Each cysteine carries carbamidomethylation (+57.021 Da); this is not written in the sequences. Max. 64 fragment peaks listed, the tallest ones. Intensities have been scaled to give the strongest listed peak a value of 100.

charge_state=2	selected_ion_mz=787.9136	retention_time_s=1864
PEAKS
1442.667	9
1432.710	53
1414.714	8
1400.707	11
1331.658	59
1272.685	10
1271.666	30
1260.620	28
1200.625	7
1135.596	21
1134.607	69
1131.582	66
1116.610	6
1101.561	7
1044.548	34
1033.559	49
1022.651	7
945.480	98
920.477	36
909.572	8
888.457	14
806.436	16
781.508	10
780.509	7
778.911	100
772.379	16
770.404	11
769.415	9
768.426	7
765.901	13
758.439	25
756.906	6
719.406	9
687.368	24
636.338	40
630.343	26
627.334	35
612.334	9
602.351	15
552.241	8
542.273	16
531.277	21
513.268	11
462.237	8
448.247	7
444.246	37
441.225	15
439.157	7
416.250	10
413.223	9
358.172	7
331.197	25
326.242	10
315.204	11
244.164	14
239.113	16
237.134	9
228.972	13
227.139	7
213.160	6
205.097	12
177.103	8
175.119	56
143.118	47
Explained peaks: 175.119 -> y1, 448.247 -> y4, 719.406 -> y7, 806.436 -> y8, 920.477 -> y9, 1033.559 -> y10, 1134.607 -> y11, 1271.666 -> y12, 636.338 -> y12^2, 205.097 -> b2, 441.225 -> b4, 542.273 -> b5, 1400.707 -> b14, 1116.610 -> y11-18, 627.334 -> y12-18^2, 177.103 -> a2, 778.911 -> precursor-18^2
Likeliest peptide: GFVHTLNSTAVATTR
Match probability: 90%
Modifications: none
Formula: C68H111N21O22
Theoretical neutral mass: 1573.8213 Da
Error: -5.5 ppm
Measured neutral mass: 1573.813 Da
Order not shown by the fragments: G1-F2, T9-V11, A12-T14

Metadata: Sample conditions: organism: Metallosphaera javensis and Candidatus Micrarchaeota ARM-1; material: whole cells; treatment: co-culture with symbiont ARM-1. The digest was prepared with trypsin. Run on Orbitrap Exploris 480, fragmented with HCD.